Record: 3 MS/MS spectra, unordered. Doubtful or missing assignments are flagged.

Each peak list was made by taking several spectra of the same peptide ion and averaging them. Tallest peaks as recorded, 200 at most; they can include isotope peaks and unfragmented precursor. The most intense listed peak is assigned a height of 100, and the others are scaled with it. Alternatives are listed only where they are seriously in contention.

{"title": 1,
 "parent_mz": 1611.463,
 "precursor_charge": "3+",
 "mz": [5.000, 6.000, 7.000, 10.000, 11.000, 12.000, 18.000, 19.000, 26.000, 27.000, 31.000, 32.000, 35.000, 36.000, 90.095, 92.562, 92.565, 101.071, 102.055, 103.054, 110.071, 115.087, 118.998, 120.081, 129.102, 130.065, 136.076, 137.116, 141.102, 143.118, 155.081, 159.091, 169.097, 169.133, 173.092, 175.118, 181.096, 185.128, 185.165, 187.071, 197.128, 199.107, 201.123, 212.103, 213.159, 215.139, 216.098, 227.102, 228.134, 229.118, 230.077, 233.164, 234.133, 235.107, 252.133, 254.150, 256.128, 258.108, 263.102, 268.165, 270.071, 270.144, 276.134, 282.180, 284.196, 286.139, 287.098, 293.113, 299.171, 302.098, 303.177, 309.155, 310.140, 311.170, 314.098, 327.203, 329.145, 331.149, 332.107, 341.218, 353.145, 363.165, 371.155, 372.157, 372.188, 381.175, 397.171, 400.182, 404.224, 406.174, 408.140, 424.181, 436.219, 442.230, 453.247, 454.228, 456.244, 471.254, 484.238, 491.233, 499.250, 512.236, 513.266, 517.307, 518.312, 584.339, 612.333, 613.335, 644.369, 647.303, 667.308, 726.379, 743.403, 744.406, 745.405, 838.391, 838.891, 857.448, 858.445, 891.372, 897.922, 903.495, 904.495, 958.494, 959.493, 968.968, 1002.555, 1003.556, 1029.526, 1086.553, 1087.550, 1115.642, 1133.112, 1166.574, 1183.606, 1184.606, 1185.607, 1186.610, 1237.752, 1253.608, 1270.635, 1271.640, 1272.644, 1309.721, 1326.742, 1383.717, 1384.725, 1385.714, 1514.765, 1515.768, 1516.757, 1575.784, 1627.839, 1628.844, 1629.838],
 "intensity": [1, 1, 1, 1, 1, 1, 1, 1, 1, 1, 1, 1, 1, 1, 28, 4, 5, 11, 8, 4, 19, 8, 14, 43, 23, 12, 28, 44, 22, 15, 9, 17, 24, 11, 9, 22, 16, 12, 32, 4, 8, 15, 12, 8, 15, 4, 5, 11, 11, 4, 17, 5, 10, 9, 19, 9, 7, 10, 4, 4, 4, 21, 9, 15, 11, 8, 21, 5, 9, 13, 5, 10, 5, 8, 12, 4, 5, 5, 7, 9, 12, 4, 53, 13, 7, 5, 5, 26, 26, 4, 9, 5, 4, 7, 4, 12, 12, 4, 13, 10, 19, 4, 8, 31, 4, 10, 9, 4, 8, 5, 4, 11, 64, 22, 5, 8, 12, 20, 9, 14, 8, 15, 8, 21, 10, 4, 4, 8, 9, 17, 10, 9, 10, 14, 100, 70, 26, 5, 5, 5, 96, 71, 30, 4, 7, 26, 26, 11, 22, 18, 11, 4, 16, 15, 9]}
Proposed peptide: IVNDGIKYVIGHLCSSSTQPASDIYEDEGILMISPGATNPELTQR
Confidence: 90%
Calculated mass: 4831.3685 Da
Peak labels:
  101.071 Imm-Q
  102.055 Imm-E
  110.071 Imm-H
  136.076 Imm-Y
  141.102 PA-CO internal
  155.081 PG internal
  169.097 PA internal
  173.092 AT internal
  175.118 y_1
  185.165 a_2
  187.071 EG internal
  197.128 LT-H2O internal
  199.107 PE-CO internal
  201.123 IS internal
  212.103 NP internal
  213.159 b_2
  215.139 LT internal
  216.098 TN internal
  227.102 PE internal
  229.118 DI internal
  230.077 ND internal
  256.128 PAS internal
  284.196 GIL internal
  286.139 DGI internal
  287.098 NDG internal
  293.113 YE internal
  302.098 DEG internal
  303.177 y_2
  327.203 b_3
  329.145 VND internal
  371.155 PASD internal
  372.157 PASD internal iso1
  400.182 NDGI internal
  404.224 y_3
  408.140 YED internal
  442.230 b_4
  454.228 NPEL internal
  471.254 a_5
  484.238 PASDI internal
  499.250 b_5
  517.307 y_4
  518.312 y_4 iso1
  584.339 a_6
  612.333 b_6
  613.335 b_6 iso1
  647.303 PASDIY internal
  726.379 y_6-NH3
  743.403 y_6
  744.406 y_6 iso1
  745.405 y_6 iso2
  857.448 y_7
  858.445 y_7 iso1
  903.495 b_8
  904.495 b_8 iso1
  958.494 y_8
  959.493 y_8 iso1
  1002.555 b_9
  1029.526 y_9
  1086.553 y_10
  1087.550 y_10 iso1
  1115.642 b_10
  1166.574 y_11-NH3
  1183.606 y_11
  1184.606 y_11 iso1
  1185.607 y_11 iso2
  1186.610 y_11 iso3
  1253.608 y_12-NH3
  1270.635 y_12
  1271.640 y_12 iso1
  1272.644 y_12 iso2
  1309.721 b_12
  1383.717 y_13
  1384.725 y_13 iso1
  1385.714 y_13 iso2
  1514.765 y_14
  1515.768 y_14 iso1
  1516.757 y_14 iso2
  1627.839 y_15
  1628.844 y_15 iso1
  1629.838 y_15 iso2

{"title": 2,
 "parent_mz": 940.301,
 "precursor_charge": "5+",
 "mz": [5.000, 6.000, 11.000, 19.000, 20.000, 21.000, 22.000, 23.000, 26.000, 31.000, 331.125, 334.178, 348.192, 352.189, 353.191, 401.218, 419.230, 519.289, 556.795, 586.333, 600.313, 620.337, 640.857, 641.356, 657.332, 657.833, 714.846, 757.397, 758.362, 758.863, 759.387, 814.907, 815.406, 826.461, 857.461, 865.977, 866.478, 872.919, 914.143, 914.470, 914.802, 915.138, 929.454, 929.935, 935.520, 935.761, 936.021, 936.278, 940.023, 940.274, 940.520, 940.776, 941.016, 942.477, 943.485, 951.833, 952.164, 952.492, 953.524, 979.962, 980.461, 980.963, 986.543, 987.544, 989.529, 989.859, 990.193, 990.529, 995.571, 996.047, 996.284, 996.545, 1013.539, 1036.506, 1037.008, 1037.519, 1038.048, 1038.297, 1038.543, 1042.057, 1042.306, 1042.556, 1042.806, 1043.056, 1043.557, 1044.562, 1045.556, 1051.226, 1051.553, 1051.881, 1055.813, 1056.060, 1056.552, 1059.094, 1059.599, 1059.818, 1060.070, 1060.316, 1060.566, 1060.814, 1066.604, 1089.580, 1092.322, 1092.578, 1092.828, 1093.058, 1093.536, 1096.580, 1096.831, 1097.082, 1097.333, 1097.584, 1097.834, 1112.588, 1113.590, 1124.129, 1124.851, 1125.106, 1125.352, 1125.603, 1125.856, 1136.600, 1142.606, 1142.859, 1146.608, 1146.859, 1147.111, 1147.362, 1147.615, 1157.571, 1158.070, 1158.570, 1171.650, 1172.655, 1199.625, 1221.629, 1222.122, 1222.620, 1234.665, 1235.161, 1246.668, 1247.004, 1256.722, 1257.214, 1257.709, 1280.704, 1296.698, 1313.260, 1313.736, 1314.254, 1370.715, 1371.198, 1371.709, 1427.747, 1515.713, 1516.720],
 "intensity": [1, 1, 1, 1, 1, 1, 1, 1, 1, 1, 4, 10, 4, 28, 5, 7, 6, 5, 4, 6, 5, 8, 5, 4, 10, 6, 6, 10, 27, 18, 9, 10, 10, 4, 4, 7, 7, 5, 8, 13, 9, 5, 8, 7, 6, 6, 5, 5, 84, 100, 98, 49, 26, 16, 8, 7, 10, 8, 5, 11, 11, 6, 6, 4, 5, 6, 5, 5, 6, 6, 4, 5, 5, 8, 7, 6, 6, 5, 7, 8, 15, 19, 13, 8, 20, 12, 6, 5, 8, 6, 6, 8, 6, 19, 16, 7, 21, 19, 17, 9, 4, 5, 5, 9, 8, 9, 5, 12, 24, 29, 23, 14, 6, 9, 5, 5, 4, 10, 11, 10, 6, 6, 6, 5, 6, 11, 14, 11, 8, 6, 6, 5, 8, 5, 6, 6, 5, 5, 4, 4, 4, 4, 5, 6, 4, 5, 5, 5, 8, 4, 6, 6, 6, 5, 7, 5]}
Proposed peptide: ISIFAGQSGVGKSSLLN[Deamidated]ALLGLQKEILTNDISDNSGLGQHTTTAAR
Confidence: 80%
Competing matches: ISIFAGQSGVGKSSLLNALLGLQKEILTN[Deamidated]DISDNSGLGQHTTTAAR (prob. 5%)
Positional isomers that this scan does not fully resolve.
Peak labels (top candidate):
  331.125 TND internal
  348.192 SIF internal
  401.218 y_4-NH3
  419.230 SIFA internal
  519.289 y_5
  556.795 y_11++
  600.313 y_12++
  620.337 y_6
  657.332 y_13++
  657.833 y_13++ iso1
  714.846 y_14++
  757.397 y_7
  758.362 y_15++
  758.863 y_15++ iso1
  814.907 y_16++
  815.406 y_16++ iso1
  914.143 y_26+++
  914.470 y_26+++ iso1
  914.802 y_26+++ iso2
  915.138 y_26+++ iso3
  929.454 y_18++
  942.477 y_9
  943.485 y_9 iso1
  951.833 y_27+++
  952.164 y_27+++ iso1
  952.492 y_27+++ iso2
  979.962 y_19++
  980.461 y_19++ iso1
  980.963 y_19++ iso2
  989.529 y_28+++
  989.859 y_28+++ iso1
  990.193 y_28+++ iso2
  990.529 y_28+++ iso3
  1036.506 y_20++
  1037.008 y_20++ iso1
  1037.519 y_20++ iso2
  1093.058 y_21++
  1112.588 y_11
  1113.590 y_11 iso1
  1157.571 y_22++
  1158.070 y_22++ iso1
  1158.570 y_22++ iso2
  1199.625 y_12
  1221.629 y_23++
  1222.122 y_23++ iso1
  1222.620 y_23++ iso2
  1246.668 y_36+++
  1247.004 y_36+++ iso1
  1313.736 b_26++
  1314.254 b_26++ iso1
  1370.715 y_26++
  1371.198 y_26++ iso1
  1371.709 y_26++ iso2
  1515.713 y_15
  1516.720 y_15 iso1

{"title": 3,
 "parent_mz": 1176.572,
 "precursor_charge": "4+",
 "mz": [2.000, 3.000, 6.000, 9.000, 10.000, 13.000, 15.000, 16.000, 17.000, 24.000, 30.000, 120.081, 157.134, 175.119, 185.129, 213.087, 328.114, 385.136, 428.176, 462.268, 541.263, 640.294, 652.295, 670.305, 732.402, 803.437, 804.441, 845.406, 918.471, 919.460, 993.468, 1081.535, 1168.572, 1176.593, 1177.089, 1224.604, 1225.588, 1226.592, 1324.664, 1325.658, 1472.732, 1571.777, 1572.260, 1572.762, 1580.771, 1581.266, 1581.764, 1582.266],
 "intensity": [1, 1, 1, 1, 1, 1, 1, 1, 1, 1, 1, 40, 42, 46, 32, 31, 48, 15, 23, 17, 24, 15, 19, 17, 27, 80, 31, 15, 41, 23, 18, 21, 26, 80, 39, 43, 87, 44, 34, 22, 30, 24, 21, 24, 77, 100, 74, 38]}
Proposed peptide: IAPDDGALTFAAESALPGSPTHISTDHQGQFVFVGSYN[Deamidated]AGNVSVTR
Confidence: 90%
Calculated mass: 4702.2576 Da
Peak labels:
  120.081 Imm-F
  157.134 a_2
  175.119 y_1
  185.129 b_2
  213.087 PD internal
  328.114 PDD internal
  385.136 PDDG internal
  462.268 y_4
  541.263 y_10++
  640.294 b_7
  732.402 y_7
  803.437 y_8
  804.441 y_8 iso1
  918.471 y_9
  919.460 y_9 iso1
  1081.535 y_10
  1168.572 y_11
  1225.588 y_12
  1226.592 y_12 iso1
  1324.664 y_13
  1325.658 y_13 iso1
  1571.777 y_30-H2O++
  1572.260 y_30-NH3++
  1572.762 y_30-NH3++ iso1
  1580.771 y_30++
  1581.266 y_30++ iso1
  1581.764 y_30++ iso2
  1582.266 y_30++ iso3

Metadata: Sample source (organism): Escherichia coli. Fragmentation method: HCD.